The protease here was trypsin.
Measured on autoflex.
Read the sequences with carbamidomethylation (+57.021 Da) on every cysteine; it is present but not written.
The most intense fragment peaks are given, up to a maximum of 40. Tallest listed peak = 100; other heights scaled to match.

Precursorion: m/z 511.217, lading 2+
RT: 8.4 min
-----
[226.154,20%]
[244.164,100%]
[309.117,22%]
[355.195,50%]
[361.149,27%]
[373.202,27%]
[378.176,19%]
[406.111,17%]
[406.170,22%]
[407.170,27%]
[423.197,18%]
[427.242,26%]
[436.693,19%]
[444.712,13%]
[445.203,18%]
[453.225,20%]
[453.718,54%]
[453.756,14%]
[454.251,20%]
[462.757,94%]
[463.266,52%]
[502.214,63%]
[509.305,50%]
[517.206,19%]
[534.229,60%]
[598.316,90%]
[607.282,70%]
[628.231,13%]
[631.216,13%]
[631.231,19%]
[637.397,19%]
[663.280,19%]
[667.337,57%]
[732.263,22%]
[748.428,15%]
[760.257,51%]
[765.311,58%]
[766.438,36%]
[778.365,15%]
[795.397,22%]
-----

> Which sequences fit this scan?
QQS(ph)PQEPK (99%)

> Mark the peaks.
{"244.164": "y2", "598.316": "y5", "502.214": "precursor-H2O++", "765.311": "y6", "667.337": "y6-H3PO4", "760.257": "b6-H2O", "355.195": "y3-H2O", "373.202": "y3", "795.397": "y7-H3PO4", "226.154": "y2-H2O", "631.231": "b5-H2O", "423.197": "b4-H3PO4", "406.111": "b3-H2O"}